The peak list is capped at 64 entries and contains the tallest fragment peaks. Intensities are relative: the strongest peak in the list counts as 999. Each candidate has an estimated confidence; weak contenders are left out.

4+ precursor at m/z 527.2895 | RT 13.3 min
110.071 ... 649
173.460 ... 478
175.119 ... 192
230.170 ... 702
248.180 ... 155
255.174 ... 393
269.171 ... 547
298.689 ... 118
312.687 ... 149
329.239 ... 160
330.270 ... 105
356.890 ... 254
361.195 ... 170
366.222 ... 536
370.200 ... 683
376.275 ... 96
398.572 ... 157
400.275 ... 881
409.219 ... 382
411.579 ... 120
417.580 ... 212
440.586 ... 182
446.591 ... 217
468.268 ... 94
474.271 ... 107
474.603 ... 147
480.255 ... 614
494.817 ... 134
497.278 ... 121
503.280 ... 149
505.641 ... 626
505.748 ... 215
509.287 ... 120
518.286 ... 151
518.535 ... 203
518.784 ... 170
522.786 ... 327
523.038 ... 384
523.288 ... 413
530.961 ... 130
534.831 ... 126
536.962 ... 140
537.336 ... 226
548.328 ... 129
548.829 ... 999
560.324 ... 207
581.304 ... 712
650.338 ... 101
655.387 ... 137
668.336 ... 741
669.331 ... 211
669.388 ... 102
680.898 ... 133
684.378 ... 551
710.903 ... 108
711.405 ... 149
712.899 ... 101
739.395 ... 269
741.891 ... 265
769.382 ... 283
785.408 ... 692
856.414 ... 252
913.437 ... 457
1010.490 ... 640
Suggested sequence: (tmt)-VAHSDK(tmt)PGSTSTASFR (firm)
PTMs: a TMT 6/10/11-plex tag on the N-terminus and a TMT 6/10/11-plex tag on K6 | Calculated monoisotopic mass: 2105.1271 Da | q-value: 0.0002 | Source protein: Vesicle-associated membrane protein-associated protein A (VAPA, Q9P0L0) | Residues: 206-221 | Neutral mass: 2105.129 Da | Residues the ladder does not order: S14-F15
Fragment assignments: 110.071 H immonium; 175.119 y1; 230.170 cleaved tag; 269.171 b3++; 312.687 b4++; 329.239 b1; 361.195 b5-H2O++; 366.222 b6+++; 370.200 b5++; 398.572 b7+++; 400.275 b2; 409.219 y3; 417.580 b8+++; 446.591 b9+++; 480.255 y4; 505.748 y10++; 509.287 b11+++; 522.786 prec-H2O++++; 523.038 prec-H2O++++ iso1; 523.288 prec-H2O++++ iso2; 537.336 b3; 548.829 b6++; 560.324 int SDK(tmt); 581.304 y5; 668.336 y6; 669.388 b9++; 684.378 y11++; 710.903 b10-H2O++; 711.405 b10-H2O++ iso1; 739.395 b5; 741.891 y12++; 769.382 y7; 785.408 y13++; 856.414 y8; 913.437 y9; 1010.490 y10

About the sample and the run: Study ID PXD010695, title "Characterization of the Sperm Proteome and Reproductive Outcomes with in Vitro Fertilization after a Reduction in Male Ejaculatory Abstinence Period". The sample under study is from Homo sapiens. The sample: material: sperm from semen; clinical group: normal. The sample was digested using trypsin. MS instrument: Orbitrap Fusion | fragmentation: HCD.